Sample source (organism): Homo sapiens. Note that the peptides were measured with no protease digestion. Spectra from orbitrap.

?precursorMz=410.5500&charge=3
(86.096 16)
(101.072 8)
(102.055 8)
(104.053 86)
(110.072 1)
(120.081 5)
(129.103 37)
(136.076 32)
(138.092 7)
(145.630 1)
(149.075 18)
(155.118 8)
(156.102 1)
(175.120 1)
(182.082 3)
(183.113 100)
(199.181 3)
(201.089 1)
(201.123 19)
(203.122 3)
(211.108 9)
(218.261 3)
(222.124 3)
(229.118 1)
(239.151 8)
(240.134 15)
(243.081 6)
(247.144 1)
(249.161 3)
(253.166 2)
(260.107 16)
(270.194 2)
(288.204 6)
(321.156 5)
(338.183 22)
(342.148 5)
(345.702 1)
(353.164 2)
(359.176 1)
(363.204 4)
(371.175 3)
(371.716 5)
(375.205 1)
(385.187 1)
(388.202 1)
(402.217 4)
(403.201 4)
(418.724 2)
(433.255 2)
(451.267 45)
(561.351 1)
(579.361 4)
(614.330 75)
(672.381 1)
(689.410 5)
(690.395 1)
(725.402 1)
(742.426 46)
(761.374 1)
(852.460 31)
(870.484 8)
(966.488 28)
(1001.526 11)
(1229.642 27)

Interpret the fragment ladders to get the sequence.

For precursor m/z 410.5500 and charge 3+: neutral mass 1228.628 Da.

Stepping through the y ions from the C-terminus, beginning from water plus a proton (19.018):
y1 182.082: +163.064 = Y
y2 338.183: +156.101 = R
y3 451.267: +113.084 = L/I
y4 614.330: +163.063 = Y
y5 742.426: +128.096 = K
y6 870.484: +128.058 = Q
y7 1001.526: +131.042 = M
Delta mass, final y ion to intact peptide (MH+): 228.11 = a gap (could be D + L/I, or E + V, or M + P, in either order)

So far the sequence reads <gap 228.11>MQKYLRY, with masses in place of the unread parts. I and L are not distinguished.

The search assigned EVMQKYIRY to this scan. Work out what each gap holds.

228.11: EV, 228.111 by calculation
Calculated mass 1228.627 Da; observed 1228.628 Da.

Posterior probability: 99%
Matched peaks: 86.096: imm(L/I), 101.072: imm(Q), 102.055: a1, 104.053: imm(M), 136.076: imm(Y), 182.082: y1, 201.123: a2, 211.108: b2-H2O, 229.118: b2, 260.107: internal-MQ, 270.194: internal-IR, 321.156: y2-NH3, 338.183: y2, 342.148: b3-H2O, 359.176: internal-VMQ, 363.204: y5-NH3^2+, 371.716: y5^2+, 388.202: internal-MQK, 433.255: y3-H2O, 451.267: y3, 561.351: internal-KYIR, 614.330: y4, 725.402: y5-NH3, 742.426: y5, 870.484: y6, 1001.526: y7, 1229.642: precursor